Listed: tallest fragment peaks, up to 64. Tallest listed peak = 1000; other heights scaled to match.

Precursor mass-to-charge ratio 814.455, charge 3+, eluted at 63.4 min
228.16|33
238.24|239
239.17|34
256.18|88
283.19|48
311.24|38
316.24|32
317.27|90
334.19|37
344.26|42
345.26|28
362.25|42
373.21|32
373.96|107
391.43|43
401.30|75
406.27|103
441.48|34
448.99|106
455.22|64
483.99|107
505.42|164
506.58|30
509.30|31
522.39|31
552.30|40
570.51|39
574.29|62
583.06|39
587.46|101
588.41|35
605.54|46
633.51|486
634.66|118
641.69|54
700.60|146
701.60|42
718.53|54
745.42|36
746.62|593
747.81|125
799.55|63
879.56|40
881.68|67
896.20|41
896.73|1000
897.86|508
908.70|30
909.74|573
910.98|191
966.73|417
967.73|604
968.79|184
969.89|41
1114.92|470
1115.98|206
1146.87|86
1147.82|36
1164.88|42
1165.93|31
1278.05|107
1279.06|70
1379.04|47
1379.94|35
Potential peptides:
* [TMTpro]-TVQLYGPTYFAPVINQVAR: firm
Theoretical neutral mass: 2440.3439 Da | Explained intensity: 78% | Backbone bonds with an ion: 13 of 18 | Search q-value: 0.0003 | Taxon: Mus musculus | Observed mass: 2440.343 Da
Peaks accounted for:
373.96 b4++
448.99 y8++
505.42 b2
506.58 b2 isotope
570.51 y5-NH3
587.46 y5
588.41 y5 isotope
605.54 a3
633.51 b3
634.66 b3 isotope
700.60 y6
701.60 y6 isotope
746.62 b4
747.81 b4 isotope
799.55 y7
881.68 a5
896.20 y16-H2O++
896.73 y8
897.86 y8 isotope
909.74 b5
966.73 b6
967.73 y9
968.79 y9 isotope
1114.92 y10
1115.98 y10 isotope
1146.87 b8-H2O
1164.88 b8
1165.93 b8 isotope
1278.05 y11
1279.06 y11 isotope
1379.04 y12
1379.94 y12 isotope

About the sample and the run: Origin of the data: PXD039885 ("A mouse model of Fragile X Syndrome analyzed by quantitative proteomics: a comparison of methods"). The sample was sourced from Mus musculus. The study compares seven quantitative proteomics strategies (label-free DDA, BoxCar, DIA, and several TMTpro methods including MS2, SPS-MS3, real-time search and complementary ion quantification) on cerebellum from wild type and Fmr1 knockout mice, a model of Fragile X Syndrome. Four biological replicates per genotype, each pooled from three mice, were prepared. In TMT runs all samples of both genotypes are multiplexed in one run. Conditions of this sample: material: cerebellum; tmt mix: wild type and Fmr1 knockout. Proteolytic enzyme: trypsin. Fragmentation was carried out by HCD, with Orbitrap Eclipse as the instrument. Fragments were measured at unit resolution, so match them within 0.5 m/z.